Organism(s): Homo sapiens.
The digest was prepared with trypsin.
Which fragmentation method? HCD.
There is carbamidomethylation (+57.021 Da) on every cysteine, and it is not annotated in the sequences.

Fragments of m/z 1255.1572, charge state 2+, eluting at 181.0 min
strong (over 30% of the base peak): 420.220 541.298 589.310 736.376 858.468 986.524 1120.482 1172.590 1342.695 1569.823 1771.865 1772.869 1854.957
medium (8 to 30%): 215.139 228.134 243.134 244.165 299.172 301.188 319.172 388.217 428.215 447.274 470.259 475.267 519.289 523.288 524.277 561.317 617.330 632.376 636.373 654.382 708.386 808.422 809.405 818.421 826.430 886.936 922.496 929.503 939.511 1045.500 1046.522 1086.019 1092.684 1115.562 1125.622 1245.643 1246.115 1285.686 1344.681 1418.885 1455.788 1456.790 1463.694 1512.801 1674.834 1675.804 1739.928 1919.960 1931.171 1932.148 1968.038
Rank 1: EIINAIDGIGGLGIGEGAPEIVTGSR via the M+1 peak
Certainty: 90%
Other candidates: n/a
Mods: none
Chemical formula: C108H182N30O38
Calculated monoisotopic mass: 2507.3231 Da
From protein: Dynein axonemal assembly factor 10 (DNAAF10, Q96MX6)
Precursor neutral mass: 2508.300 Da (M+1 peak)
Order taken from the database: E1-I2, I3-N4, P19-E20, G24-R26
Identified fragments: 215.139 [a2] | 228.134 [int. IN] | 243.134 [b2] | 299.172 [int. INA] | 319.172 [y3] | 420.220 [y4] | 470.259 [b4] | 519.289 [y5] | 523.288 [b5-H2O] | 524.277 [b5-NH3] | 541.298 [b5] | 632.376 [y6] | 636.373 [b6-H2O] | 654.382 [b6] | 808.422 [b8-H2O] | 809.405 [b8-NH3] | 826.430 [b8] | 858.468 [y8] | 922.496 [b9-NH3] | 929.503 [y9] | 939.511 [b9] | 986.524 [y10] | 1115.562 [y11] | 1172.590 [y12] | 1285.686 [y13] | 1342.695 [y14] | 1455.788 [y15] | 1456.790 [y15 13C] | 1512.801 [y16] | 1569.823 [y17] | 1739.928 [y19] | 1854.957 [y20] | 1968.038 [y21]